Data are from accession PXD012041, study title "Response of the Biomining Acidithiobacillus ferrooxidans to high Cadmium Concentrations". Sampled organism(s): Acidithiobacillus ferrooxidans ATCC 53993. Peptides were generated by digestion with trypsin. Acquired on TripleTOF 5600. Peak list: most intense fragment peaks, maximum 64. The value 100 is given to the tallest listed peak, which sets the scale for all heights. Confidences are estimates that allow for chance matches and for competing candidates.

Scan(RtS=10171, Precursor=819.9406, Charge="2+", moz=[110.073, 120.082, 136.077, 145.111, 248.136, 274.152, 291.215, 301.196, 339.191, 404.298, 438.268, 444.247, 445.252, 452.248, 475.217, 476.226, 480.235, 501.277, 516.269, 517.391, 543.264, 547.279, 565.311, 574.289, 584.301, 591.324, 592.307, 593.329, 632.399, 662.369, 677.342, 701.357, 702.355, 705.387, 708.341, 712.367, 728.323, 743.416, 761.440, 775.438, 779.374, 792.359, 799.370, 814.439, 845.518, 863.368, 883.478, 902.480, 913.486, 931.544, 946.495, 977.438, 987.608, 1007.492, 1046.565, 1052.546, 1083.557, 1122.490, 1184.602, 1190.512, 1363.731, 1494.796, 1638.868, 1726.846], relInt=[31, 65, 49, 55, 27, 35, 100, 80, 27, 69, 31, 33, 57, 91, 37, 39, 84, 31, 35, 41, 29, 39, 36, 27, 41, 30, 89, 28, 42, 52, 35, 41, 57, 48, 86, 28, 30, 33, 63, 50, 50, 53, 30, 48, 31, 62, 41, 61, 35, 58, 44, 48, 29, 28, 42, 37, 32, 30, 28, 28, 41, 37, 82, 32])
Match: [+144.1021]-MGFIDAVEDILK[+144.1021]
ID confidence: 99%
Runners-up: -
Modifications: an iTRAQ 4-plex tag on the N-terminus and an iTRAQ 4-plex tag on K12
Formula: C69[13C]6H123N15[15N]2O21S
Calculated mass: 1637.8942 Da
Precursor mass error: -16.8 ppm
Backbone bonds with an ion: 10 of 11
Protein: ATP-dependent RNA helicase DeaD (deaD, A0A2W1K6B6)
Position in protein: 165-176
Taxon: Acidithiobacillus ferrooxidans
Ions assigned:
  120.082 Imm-F
  291.215 y1
  404.298 y2
  452.248 a3
  480.235 b3
  517.391 y3
  593.329 b4
  632.399 y4
  708.341 b5
  761.440 y5
  779.374 b6
  931.544 y7
  1007.492 b8
  1046.565 y8
  1122.490 b9
  1363.731 y11